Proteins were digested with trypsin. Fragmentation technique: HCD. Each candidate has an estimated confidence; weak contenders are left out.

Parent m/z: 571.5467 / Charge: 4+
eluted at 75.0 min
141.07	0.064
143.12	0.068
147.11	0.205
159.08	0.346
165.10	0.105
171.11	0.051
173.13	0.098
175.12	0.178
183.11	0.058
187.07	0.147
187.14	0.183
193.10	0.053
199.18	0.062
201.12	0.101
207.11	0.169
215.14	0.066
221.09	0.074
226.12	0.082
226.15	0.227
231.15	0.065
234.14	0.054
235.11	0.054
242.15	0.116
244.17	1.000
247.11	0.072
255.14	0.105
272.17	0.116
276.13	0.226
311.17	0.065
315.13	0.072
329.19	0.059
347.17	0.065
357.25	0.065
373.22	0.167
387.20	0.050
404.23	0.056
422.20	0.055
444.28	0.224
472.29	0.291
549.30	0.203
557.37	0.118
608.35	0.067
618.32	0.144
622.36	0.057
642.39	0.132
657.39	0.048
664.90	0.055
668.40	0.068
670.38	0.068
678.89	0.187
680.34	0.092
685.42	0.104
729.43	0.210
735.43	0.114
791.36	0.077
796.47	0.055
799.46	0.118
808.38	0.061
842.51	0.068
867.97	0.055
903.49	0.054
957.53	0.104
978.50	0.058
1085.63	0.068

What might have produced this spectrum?
DAQYASGYDKVKDISAVVTPR
Confidence: confident

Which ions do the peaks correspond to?
159.08 a2; 175.12 y1; 187.07 b2; 255.14 y2-NH3; 272.17 y2; 315.13 b3; 373.22 y3; 472.29 y4; 642.39 y6; 729.43 y7; 842.51 y8; 867.97 y16(2+); 903.49 y17(2+); 957.53 y9; 1085.63 y10

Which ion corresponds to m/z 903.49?
The peak at m/z 903.49 is y17(2+): the last 17 residues (ASGYDKVKDISAVVTPR), charge 2+.

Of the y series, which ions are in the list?
y1, y2, y3, y4, y6, y7, y8, y9, y10, y16 and y17.